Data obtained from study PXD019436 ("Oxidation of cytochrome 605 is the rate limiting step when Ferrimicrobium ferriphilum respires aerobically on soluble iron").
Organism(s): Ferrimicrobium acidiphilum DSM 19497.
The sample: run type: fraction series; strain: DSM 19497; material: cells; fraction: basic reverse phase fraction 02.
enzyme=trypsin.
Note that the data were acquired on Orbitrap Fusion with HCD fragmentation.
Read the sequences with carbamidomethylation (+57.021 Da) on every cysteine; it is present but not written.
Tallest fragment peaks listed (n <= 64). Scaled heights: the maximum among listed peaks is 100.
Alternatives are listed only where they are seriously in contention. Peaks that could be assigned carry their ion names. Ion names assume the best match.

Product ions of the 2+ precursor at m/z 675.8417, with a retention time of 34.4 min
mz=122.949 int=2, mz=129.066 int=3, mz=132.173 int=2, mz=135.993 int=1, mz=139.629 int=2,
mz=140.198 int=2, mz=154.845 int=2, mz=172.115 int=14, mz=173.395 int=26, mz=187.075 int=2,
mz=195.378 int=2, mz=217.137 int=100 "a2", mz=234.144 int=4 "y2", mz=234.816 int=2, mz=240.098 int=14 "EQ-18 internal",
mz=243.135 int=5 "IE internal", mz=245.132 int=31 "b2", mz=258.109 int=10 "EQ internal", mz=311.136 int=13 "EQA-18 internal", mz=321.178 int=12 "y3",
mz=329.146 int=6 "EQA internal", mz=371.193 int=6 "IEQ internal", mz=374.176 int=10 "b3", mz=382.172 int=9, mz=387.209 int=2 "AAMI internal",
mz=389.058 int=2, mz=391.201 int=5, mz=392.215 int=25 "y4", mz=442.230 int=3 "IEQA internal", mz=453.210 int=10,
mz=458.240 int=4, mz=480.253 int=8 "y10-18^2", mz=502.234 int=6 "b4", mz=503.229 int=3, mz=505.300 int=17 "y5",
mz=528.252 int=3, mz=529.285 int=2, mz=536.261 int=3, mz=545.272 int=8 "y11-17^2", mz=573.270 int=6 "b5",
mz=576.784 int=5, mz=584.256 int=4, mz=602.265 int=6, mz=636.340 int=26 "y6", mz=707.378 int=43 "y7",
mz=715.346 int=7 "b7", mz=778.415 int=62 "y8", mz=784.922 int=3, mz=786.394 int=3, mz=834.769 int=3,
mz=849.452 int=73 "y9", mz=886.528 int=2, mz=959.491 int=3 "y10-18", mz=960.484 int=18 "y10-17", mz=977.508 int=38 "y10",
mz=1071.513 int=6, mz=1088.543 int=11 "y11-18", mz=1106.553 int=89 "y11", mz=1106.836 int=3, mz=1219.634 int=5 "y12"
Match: MIEQAAAMIASSK (prob. 0.99)
Share of listed intensity explained: 83%; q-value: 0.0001; Neutral mass: 1349.669 Da; Order not fixed by the main ion series: S12-K13